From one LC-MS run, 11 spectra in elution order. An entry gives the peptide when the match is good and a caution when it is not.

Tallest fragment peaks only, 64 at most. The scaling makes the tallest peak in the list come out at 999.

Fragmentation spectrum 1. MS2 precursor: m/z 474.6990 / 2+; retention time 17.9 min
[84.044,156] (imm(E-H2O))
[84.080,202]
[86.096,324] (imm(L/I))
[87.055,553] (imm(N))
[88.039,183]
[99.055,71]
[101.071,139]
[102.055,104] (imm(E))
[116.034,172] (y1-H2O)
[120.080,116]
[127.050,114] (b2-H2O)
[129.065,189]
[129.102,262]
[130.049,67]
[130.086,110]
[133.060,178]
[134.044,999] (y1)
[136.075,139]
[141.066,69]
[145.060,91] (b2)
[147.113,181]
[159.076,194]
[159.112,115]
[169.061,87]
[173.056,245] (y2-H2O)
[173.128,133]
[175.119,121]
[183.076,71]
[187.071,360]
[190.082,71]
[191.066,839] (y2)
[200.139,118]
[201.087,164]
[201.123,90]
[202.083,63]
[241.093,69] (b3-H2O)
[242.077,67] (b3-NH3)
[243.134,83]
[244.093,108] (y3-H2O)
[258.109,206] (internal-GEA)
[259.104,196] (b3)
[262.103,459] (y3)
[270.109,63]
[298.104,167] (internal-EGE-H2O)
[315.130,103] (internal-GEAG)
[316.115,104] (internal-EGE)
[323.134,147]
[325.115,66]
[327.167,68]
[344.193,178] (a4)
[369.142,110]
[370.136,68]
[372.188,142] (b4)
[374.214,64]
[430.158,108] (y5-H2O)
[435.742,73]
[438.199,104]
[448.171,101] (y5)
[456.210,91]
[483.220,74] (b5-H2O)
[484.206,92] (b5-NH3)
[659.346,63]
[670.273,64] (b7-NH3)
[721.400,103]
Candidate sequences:
#1 GSNLEGEAGN[Deamidated] [0.98]
Monoisotopic mass: 947.3832 Da | Mass error: +0.2 ppm | Measured neutral mass: 947.383 Da

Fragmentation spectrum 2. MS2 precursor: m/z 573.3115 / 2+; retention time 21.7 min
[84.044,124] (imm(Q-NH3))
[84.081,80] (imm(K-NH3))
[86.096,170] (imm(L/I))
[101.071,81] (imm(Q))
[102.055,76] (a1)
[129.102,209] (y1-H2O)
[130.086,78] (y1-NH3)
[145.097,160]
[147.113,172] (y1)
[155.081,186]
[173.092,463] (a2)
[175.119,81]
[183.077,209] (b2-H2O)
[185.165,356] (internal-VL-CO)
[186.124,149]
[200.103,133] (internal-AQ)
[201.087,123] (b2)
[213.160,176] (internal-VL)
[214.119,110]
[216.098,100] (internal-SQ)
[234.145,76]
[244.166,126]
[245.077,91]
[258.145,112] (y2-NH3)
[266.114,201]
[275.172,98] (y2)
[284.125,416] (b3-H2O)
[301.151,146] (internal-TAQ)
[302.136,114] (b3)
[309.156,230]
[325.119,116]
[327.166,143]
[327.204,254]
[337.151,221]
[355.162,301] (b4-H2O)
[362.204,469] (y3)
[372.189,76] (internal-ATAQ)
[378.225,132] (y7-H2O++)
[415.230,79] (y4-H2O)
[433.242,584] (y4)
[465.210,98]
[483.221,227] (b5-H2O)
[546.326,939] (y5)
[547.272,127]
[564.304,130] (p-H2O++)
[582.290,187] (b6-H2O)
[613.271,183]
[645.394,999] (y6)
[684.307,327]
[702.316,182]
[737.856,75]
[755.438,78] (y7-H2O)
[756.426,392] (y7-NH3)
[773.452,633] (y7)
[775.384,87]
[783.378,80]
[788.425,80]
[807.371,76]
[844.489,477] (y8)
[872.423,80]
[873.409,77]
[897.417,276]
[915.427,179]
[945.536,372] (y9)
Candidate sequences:
#1 Q[Deamidated]ATAQVLASQK [0.99]
Monoisotopic mass: 1144.6088 Da | Mass error: -0.3 ppm | Measured neutral mass: 1144.608 Da

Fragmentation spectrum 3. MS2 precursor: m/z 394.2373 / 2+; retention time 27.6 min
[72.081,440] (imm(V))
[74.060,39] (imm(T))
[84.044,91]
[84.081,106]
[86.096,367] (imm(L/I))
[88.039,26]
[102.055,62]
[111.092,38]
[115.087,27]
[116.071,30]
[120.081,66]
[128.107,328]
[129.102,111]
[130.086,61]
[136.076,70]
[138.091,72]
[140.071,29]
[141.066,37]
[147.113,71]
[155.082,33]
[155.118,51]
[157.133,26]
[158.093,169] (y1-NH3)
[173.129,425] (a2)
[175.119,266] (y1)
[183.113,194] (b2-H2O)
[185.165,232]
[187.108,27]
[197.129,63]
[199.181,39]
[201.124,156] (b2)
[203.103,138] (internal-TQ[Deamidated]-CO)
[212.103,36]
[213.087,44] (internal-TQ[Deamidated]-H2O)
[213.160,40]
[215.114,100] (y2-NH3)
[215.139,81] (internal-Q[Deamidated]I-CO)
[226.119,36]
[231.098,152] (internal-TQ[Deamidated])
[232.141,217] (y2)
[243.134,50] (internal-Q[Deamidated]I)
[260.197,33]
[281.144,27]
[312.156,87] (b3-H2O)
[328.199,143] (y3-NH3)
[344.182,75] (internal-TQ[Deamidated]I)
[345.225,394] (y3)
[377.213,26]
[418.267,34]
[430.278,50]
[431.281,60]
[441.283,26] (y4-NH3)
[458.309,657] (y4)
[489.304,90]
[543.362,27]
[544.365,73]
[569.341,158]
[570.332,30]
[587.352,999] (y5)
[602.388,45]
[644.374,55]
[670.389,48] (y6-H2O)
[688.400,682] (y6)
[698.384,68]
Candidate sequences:
#1 VTQ[Deamidated]ILGR [0.99]
Monoisotopic mass: 786.4600 Da | Mass error: +0.1 ppm | Measured neutral mass: 786.460 Da

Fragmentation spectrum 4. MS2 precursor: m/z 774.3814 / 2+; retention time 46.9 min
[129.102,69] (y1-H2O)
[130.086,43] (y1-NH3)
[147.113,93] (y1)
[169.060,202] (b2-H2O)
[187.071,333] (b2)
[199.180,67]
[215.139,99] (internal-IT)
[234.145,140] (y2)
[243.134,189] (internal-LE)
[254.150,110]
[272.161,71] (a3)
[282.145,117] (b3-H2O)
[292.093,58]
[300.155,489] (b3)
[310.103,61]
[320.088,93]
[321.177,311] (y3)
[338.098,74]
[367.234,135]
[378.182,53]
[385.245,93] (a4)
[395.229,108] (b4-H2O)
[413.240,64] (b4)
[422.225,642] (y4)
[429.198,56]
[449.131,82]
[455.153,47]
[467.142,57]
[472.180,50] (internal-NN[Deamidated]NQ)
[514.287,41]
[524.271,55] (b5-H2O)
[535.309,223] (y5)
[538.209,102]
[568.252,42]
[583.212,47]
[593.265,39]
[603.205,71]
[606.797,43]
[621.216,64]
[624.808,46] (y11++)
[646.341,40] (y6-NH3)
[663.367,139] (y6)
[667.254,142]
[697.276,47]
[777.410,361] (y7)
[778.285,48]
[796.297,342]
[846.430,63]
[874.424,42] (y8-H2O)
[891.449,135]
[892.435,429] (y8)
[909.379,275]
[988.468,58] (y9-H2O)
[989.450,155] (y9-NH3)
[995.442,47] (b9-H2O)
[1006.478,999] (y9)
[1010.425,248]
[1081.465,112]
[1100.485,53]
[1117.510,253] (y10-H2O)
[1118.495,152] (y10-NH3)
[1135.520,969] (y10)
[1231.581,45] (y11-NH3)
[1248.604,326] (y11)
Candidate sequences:
#1 EGLLENN[Deamidated]NQITSSK [0.50]
#2 EGLLEN[Deamidated]NNQITSSK [0.45]
Measured neutral mass: 1546.748 Da

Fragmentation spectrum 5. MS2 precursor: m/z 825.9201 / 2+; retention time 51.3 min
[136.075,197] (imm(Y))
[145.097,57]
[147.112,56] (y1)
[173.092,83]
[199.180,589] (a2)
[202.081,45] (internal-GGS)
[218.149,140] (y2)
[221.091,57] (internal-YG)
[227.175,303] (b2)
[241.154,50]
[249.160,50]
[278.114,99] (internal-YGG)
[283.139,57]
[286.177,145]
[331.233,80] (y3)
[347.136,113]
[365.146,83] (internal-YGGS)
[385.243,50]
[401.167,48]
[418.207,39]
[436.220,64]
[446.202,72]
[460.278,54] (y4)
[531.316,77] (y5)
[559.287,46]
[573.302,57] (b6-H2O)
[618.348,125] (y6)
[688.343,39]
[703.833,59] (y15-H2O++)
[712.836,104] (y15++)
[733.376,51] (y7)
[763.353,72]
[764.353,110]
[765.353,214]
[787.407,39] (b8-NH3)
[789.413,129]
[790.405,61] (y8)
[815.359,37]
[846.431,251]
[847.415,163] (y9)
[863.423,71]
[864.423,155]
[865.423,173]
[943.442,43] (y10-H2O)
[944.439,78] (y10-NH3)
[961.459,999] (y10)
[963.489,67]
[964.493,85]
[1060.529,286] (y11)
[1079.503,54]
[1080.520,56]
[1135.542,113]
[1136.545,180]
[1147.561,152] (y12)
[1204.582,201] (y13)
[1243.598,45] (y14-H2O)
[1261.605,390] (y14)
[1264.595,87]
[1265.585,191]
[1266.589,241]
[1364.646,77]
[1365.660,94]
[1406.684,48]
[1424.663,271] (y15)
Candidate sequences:
#1 IIYGGSVNGGN[Deamidated]SAELAK [0.55]
#2 IIYGGSVN[Deamidated]GGNSAELAK [0.40]
Measured neutral mass: 1649.826 Da

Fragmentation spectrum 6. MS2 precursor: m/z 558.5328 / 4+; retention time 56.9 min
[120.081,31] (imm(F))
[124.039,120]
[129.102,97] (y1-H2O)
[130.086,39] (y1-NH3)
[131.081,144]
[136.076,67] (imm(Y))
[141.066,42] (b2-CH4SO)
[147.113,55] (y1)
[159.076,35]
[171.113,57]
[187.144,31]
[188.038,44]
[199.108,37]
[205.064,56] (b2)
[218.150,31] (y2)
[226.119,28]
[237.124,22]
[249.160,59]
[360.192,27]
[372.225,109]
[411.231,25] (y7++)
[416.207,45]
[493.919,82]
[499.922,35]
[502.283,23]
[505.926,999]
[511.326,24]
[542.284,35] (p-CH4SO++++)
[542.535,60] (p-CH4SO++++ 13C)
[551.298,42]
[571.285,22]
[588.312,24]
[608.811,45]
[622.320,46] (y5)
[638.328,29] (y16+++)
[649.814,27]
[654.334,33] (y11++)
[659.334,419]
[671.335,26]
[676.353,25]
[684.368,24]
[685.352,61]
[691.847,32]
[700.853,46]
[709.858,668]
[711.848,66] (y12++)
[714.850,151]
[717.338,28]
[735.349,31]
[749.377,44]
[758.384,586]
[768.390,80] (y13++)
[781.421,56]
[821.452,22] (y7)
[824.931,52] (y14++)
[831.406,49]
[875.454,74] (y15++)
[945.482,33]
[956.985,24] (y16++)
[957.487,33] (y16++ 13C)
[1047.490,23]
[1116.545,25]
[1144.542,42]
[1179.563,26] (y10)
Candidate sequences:
#1 GM[Oxidation]IYTLLDKNDEAKEQFAK as its M+1 isotope [0.90]
Monoisotopic mass: 2229.0987 Da | Measured neutral mass: 2230.102 Da (M+1 peak)

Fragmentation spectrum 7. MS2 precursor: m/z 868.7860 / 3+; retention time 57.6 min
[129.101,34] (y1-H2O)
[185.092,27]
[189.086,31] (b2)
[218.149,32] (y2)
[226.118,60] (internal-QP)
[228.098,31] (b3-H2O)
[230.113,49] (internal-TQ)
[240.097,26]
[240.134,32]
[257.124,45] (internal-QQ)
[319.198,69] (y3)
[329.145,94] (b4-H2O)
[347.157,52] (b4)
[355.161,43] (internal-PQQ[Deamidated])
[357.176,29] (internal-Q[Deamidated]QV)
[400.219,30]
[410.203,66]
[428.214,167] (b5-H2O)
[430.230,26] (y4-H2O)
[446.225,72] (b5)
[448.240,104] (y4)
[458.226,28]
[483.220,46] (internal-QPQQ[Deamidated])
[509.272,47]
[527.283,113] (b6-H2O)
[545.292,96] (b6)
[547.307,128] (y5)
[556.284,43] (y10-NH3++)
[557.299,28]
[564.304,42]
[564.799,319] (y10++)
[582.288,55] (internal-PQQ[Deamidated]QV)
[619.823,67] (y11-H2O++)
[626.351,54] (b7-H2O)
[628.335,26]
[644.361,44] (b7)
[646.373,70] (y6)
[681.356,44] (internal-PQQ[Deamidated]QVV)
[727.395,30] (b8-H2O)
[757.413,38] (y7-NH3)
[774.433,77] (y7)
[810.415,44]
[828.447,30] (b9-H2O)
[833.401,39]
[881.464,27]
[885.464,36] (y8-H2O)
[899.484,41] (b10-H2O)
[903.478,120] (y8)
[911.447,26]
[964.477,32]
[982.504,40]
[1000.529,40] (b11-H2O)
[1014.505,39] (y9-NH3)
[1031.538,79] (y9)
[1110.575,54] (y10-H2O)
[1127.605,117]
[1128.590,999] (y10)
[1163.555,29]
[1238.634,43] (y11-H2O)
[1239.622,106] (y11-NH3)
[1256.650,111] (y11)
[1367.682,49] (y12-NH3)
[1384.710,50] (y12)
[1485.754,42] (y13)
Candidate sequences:
#1 STGTVVVTTATTTQQPQQ[Deamidated]QVVETAK [0.95]
Monoisotopic mass: 2603.3290 Da | Mass error: +2.7 ppm | Measured neutral mass: 2603.336 Da

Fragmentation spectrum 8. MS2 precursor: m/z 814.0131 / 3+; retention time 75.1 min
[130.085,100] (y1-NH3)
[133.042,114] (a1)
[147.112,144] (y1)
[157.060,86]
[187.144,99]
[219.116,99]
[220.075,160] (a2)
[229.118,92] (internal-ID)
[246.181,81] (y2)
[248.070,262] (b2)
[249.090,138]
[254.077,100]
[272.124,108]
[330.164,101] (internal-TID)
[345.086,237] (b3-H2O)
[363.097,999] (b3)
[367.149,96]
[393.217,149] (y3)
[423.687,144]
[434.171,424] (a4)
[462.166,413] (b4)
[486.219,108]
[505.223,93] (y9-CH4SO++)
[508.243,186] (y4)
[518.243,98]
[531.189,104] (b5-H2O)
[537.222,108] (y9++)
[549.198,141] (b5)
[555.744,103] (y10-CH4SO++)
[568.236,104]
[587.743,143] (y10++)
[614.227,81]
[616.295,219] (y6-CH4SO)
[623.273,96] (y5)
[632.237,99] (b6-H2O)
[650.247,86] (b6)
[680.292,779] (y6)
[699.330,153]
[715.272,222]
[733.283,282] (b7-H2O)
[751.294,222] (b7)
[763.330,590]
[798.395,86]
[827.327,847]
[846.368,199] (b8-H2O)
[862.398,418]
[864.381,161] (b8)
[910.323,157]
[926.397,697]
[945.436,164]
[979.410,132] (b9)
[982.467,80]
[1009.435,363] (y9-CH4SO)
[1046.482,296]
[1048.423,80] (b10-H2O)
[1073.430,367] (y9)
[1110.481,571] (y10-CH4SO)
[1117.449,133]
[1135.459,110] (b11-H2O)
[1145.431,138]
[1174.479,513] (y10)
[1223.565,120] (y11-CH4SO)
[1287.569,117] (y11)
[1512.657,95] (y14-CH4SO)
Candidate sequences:
#1 C[Carbamidomethyl]SDVSTTIDSSLTMVM[Dioxidation]GDDM[Oxidation]VK [0.85]
#2 something else [0.15]
Monoisotopic mass: 2439.0161 Da | Mass error: +0.5 ppm | Measured neutral mass: 2439.017 Da

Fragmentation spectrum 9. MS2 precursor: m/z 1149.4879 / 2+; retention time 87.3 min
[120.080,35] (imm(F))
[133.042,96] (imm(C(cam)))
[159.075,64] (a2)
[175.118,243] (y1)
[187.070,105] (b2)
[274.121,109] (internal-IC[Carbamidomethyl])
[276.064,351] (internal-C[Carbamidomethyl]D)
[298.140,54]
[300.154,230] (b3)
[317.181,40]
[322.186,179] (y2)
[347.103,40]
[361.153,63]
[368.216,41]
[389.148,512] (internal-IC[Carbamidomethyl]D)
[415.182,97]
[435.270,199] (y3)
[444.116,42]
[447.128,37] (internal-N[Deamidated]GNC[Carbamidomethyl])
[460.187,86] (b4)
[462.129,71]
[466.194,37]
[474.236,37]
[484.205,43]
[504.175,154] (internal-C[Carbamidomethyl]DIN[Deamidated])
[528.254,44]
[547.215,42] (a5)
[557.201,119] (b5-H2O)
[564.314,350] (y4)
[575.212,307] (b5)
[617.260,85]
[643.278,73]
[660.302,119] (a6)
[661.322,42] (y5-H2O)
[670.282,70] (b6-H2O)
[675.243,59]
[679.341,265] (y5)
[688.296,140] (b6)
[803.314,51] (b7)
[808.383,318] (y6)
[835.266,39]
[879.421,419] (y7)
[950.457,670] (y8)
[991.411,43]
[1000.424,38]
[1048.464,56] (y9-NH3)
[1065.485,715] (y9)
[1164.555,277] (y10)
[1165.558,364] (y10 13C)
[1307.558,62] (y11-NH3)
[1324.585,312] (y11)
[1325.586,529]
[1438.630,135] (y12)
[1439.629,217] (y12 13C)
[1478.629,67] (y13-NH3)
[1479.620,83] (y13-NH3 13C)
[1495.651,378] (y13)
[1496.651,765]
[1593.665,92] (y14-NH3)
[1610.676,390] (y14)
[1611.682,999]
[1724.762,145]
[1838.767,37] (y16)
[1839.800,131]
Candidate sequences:
#1 GEIC[Carbamidomethyl]DIN[Deamidated]GNC[Carbamidomethyl]VDAAEDELFR [0.98]
Monoisotopic mass: 2296.9576 Da | Mass error: +1.6 ppm | Measured neutral mass: 2296.961 Da

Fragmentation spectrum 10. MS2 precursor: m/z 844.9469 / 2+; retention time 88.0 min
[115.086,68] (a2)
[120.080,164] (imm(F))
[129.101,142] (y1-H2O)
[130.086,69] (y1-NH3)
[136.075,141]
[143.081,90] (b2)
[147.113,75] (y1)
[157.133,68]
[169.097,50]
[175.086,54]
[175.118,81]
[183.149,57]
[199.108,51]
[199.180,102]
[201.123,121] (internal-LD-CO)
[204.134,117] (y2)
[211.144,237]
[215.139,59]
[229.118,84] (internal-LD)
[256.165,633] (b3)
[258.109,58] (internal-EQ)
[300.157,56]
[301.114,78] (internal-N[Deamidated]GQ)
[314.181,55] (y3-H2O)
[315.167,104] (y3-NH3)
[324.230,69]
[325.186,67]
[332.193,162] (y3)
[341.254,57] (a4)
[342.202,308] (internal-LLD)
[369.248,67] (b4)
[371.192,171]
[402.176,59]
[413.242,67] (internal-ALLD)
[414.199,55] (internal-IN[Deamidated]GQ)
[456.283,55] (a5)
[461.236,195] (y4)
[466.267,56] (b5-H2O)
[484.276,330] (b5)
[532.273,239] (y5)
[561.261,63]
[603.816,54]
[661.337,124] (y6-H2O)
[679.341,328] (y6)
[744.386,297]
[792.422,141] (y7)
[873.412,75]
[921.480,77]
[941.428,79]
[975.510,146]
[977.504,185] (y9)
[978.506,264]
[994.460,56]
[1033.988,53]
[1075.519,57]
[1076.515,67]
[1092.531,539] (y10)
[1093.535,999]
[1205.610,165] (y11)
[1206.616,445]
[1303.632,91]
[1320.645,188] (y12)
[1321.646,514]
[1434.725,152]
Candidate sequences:
#1 AALLDIN[Deamidated]GQIFAEQGK [0.98]
Monoisotopic mass: 1687.8781 Da | Mass error: +0.7 ppm | Measured neutral mass: 1687.879 Da

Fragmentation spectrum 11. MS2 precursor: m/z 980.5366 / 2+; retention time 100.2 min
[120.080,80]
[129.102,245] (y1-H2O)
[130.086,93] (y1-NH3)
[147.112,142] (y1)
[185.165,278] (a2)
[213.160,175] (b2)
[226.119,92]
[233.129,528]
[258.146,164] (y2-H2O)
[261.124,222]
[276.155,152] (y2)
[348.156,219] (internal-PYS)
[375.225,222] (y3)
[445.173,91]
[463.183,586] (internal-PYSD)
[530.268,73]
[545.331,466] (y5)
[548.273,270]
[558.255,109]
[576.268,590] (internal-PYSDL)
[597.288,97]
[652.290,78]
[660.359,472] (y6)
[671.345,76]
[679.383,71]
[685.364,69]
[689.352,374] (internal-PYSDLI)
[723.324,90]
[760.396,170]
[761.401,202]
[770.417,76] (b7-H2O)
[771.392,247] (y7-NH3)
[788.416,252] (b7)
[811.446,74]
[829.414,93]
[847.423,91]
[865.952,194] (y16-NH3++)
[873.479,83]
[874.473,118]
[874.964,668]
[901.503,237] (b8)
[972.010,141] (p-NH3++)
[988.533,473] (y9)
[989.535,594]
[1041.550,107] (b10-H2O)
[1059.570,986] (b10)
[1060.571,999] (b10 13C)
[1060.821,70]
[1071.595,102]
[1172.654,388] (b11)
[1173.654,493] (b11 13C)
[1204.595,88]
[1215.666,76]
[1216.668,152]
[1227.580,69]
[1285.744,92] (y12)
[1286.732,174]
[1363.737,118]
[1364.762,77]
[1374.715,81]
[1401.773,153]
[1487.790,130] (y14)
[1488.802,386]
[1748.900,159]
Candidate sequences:
#1 IVPYSDLIASLQN[Deamidated]GIVEK [0.99]
Monoisotopic mass: 1959.0565 Da | Mass error: +1.1 ppm | Measured neutral mass: 1959.059 Da

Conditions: Material from Lathyrus oleraceus was analysed. Recorded for this sample: material: chloroplast membrane fraction; extract: sucrose gradient membrane fraction, in-gel tryptic digest. Digested with trypsin. The data come from Orbitrap Eclipse.